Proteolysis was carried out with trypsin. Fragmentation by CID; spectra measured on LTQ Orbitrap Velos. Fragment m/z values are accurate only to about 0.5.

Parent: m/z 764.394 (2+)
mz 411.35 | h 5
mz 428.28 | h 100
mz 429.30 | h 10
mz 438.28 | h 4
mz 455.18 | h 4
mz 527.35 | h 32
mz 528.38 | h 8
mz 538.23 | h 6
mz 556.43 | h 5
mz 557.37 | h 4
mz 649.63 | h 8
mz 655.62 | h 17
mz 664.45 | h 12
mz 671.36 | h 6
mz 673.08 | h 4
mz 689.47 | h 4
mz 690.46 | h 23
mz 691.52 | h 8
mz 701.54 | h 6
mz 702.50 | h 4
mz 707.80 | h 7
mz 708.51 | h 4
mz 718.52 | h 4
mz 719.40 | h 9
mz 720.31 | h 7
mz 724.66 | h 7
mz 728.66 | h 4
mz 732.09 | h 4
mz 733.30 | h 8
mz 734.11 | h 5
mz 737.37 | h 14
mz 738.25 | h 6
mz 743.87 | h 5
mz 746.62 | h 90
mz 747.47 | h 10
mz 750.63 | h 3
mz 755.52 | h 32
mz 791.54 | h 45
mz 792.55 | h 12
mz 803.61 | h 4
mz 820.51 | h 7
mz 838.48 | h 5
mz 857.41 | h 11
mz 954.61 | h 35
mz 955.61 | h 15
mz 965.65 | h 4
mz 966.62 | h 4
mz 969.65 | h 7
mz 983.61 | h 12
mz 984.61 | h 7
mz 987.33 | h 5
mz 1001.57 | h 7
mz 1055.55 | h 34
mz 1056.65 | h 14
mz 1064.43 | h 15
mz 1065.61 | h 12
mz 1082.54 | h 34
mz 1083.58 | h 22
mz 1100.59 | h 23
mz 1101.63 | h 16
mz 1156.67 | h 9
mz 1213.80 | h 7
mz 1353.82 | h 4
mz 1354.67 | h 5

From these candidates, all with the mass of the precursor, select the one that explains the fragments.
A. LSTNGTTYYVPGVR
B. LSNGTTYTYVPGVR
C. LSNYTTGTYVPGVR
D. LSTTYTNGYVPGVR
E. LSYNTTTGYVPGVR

Option B. b and y ions that find a matching peak: 13 for A, 15 for B, 12 for C, 10 for D and 10 for E.

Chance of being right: 0.99
Peak labels: 411.35 -> y4-NH3 | 428.28 -> y4 | 429.30 -> y4 isotope | 455.18 -> b5-H2O | 527.35 -> y5 | 556.43 -> b6-H2O | 655.62 -> y12-H2O++ | 664.45 -> y12++ | 690.46 -> y6 | 691.52 -> y6 isotope | 719.40 -> b7-H2O | 737.37 -> b7 | 738.25 -> b7 isotope | 755.52 -> p-H2O++ | 791.54 -> y7 | 792.55 -> y7 isotope | 820.51 -> b8-H2O | 838.48 -> b8 | 954.61 -> y8 | 955.61 -> y8 isotope | 983.61 -> b9-H2O | 1001.57 -> b9 | 1055.55 -> y9 | 1056.65 -> y9 isotope | 1082.54 -> b10-H2O | 1100.59 -> b10 | 1101.63 -> b10 isotope | 1156.67 -> y10 | 1213.80 -> y11 | 1353.82 -> b13